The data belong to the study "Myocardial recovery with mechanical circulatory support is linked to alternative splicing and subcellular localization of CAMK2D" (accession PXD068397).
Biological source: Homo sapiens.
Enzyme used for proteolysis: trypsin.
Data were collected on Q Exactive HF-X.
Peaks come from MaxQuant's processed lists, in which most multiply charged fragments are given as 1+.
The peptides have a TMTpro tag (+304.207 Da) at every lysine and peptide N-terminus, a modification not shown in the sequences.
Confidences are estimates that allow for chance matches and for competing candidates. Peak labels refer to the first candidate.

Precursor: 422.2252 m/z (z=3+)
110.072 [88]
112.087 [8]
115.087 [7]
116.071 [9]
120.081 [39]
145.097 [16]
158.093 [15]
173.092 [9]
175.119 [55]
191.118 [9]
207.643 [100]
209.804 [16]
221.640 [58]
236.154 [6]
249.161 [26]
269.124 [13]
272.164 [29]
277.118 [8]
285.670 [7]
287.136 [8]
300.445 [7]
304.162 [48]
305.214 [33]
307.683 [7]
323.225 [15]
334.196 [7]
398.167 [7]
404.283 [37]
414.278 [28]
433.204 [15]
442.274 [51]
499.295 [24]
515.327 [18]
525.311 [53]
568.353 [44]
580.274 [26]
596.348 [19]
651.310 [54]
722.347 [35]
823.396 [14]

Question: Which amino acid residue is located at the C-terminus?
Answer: R, that is, arginine.

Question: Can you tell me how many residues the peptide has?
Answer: The peptide has 8 residues.

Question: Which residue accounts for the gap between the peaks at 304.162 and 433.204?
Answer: For a gap of 129.042, the match is glutamate (E), with residue mass 129.043.

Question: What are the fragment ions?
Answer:
  175.119 y1
  304.162 y2
  433.204 y3
  580.274 y4
  651.310 y5
  722.347 y6
  823.396 y7
  442.274 b1
  221.640 b1^2
  272.164 b2^2
  307.683 b3^2
  158.093 y1-17
  287.136 y2-17
  525.311 b2-18
  596.348 b3-18
  334.196 b4-18^2
  414.278 a1
  515.327 a2
  145.097 TA-28 internal
  173.092 TA internal
  277.118 FE internal
  110.072 Imm-H
  112.087 Imm-R-17
  120.081 Imm-F
  305.214 tag ion

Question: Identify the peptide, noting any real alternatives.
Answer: HTAAFEER (confident, 99%)

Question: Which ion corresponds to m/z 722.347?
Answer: That's y6 at m/z 722.347, in other words the last 6 residues (AAFEER), charge 1+.

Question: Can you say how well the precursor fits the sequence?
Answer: The theoretical value, m/z 422.2250, yields a relative error of +0.4 ppm.